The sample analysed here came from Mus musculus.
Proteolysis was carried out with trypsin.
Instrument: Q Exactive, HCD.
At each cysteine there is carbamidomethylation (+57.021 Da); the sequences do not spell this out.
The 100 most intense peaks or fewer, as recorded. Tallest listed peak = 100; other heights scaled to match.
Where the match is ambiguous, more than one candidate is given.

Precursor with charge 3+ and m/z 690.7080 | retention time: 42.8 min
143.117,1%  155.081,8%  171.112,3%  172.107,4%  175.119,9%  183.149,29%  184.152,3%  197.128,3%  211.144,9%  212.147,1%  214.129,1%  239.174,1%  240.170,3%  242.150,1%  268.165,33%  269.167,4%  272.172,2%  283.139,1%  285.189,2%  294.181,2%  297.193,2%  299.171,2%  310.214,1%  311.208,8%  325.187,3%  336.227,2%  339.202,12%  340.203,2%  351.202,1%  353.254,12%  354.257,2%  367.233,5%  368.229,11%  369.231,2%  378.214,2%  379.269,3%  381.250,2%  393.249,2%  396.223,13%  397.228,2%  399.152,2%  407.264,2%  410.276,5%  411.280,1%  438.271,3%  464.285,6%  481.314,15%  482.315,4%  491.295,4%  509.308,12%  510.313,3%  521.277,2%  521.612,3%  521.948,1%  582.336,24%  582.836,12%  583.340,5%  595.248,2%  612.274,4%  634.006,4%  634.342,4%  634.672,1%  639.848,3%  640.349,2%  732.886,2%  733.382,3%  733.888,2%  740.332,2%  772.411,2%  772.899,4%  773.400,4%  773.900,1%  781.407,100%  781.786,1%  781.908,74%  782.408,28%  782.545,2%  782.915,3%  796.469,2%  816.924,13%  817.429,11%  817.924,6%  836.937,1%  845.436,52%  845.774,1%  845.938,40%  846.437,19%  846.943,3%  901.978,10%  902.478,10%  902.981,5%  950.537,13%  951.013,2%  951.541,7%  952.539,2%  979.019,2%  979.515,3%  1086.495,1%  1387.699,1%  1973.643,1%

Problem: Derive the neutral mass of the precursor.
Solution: It comes to 2069.102 Da, via (m/z − 1.00728) × 3.

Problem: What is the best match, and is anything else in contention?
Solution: LGPLGAPGEDGRPGPPGSIGIR
ID confidence: 0.99

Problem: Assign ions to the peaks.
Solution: 175.119 y1, 796.469 y8, 950.537 y10, 582.336 y12++, 639.848 y13++, 732.886 y15++, 781.407 y16++, 816.924 y17++, 845.436 y18++, 901.978 y19++, 634.006 y20+++, 979.019 y21++, 171.112 b2, 268.165 b3, 381.250 b4, 438.271 b5, 509.308 b6, 772.899 y16-NH3++, 491.295 b6-H2O, 143.117 a2, 240.170 a3, 353.254 a4, 410.276 a5, 481.314 a6, 155.081 int GP, 183.149 int PL-CO, 211.144 int PL, 214.129 int GR, 242.150 int LGA, 283.139 int GAPG, 325.187 int GPLG, 339.202 int PLGA, 399.152 int PGED, 612.274 int PGEDGR, 184.152 int PL-CO 13C, 212.147 int PL 13C, 269.167 b3 13C, 340.203 int PLGA 13C, 354.257 a4 13C, 411.280 a5 13C, 482.315 a6 13C, 510.313 b6 13C, 582.836 y12++ 13C, 583.340 y12++ 13C2, 634.342 y20+++ 13C, 634.672 y20+++ 13C2, 640.349 y13++ 13C, 733.382 y15++ 13C, 733.888 y15++ 13C2, 773.400 y16-NH3++ 13C, 773.900 y16-NH3++ 13C2, 781.908 y16++ 13C, 782.408 y16++ 13C2, 782.915 y16++ 13C3, 817.429 y17++ 13C, 817.924 y17++ 13C2, 845.938 y18++ 13C, 846.437 y18++ 13C2, 846.943 y18++ 13C3, 902.478 y19++ 13C, 902.981 y19++ 13C2, 951.541 y10 13C, 952.539 y10 13C2, 979.515 y21++ 13C